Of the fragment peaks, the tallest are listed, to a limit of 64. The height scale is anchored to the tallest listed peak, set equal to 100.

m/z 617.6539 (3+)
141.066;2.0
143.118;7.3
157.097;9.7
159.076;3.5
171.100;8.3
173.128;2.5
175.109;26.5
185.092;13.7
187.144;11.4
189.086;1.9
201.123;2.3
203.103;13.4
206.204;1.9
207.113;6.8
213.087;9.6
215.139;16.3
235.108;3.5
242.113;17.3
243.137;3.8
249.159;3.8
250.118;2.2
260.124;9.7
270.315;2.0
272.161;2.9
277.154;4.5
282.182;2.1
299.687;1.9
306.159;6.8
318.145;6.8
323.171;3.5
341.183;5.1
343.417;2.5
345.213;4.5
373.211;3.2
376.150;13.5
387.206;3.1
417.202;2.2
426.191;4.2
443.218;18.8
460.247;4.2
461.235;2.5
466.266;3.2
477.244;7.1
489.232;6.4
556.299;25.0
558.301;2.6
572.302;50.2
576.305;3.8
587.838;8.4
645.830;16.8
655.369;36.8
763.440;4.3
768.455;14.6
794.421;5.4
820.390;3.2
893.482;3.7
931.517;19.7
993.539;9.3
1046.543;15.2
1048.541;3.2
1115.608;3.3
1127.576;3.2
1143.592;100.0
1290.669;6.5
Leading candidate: TTGLTSFPDYLVLHMR
Confidence: 99%
Chemical formula: C84H131N21O24S | Theoretical neutral mass: 1849.9397 Da | Precursor mass error: +0.1 ppm
Annotation:
1143.592 y(9)
572.302 y(9)²⁺
655.369 y(5)
175.109 a(2)
556.299 y(4)
931.517 y(7)
443.218 y(3)
242.113 b(3)-H2O
645.830 y(10)²⁺
215.139 LT internal
1046.543 y(8)
768.455 y(6)
185.092 b(2)-H2O
376.150 PDY internal
203.103 b(2)
187.144 LT-CO internal
260.124 b(3)
213.087 PD internal
207.113 SF-CO internal
306.159 y(2)
1290.669 y(10)
489.232 PDYL internal
277.154 YL internal
345.213 a(4)
426.191 y(3)-NH3
249.159 YL-CO internal
159.076 TG internal
235.108 SF internal
466.266 y(7)²⁺
373.211 b(4)
272.161 TGL internal
141.066 TG-H2O internal
189.086 TS internal

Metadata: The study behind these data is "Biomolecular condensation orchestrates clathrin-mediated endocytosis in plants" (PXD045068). Species: Arabidopsis thaliana. PSB-D Arabidopsis cell suspension cultures expressing AtEH1-linker-TurboID; biotinylated proteins streptavidin-enriched and digested; LC-MS/MS on Q Exactive; Mascot search; enrichment scored against unrelated-bait TurboID datasets. Sample details: strain: PSB-D; material: cell suspension culture. The proteins were cleaved with trypsin. The spectra were recorded on Q Exactive.